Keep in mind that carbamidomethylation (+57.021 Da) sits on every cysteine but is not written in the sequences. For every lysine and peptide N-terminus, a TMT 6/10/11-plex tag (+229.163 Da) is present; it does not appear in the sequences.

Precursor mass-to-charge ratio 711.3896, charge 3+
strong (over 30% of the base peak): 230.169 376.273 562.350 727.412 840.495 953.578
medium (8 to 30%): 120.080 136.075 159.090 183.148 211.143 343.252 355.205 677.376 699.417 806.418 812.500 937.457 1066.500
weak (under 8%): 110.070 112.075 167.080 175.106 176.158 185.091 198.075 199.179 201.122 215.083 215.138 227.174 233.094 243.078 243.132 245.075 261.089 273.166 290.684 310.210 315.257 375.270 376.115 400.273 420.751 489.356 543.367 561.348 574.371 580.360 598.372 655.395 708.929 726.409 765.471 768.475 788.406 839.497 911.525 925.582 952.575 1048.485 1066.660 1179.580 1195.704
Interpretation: IGPTELLIEMEDWK
Est. probability: 99%
Cleavages seen: 12 of 13
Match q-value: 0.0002
Observed mass: 2131.147 Da
Residues whose order the peaks leave open: P3-T4
Labelled peaks: immonium W 159.09; int. LL-CO 199.18; int. EL-CO 215.14; int. LL 227.17; cleaved tag 230.17; int. EM-CO 233.09; int. EM-H2O 243.08; int. EL 243.13; int. ED 245.08; int. EM 261.09; y2-NH3^2 273.17; a1 315.26; b1 343.25; int. MED 376.12; y1 376.27; b2 400.27; y2 562.35; b4-H2O 580.36; b4 598.37; y3 677.38; a5 699.42; b5 727.41; y4-H2O 788.41; y4 806.42; a6 812.50; b6 840.50; a7 925.58; y5 937.46; b7 953.58; y6-H2O 1048.49; y6 1066.50; b8 1066.66; y7 1179.58; b9 1195.70

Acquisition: Proteolysis: trypsin. Fragmentation was done with HCD.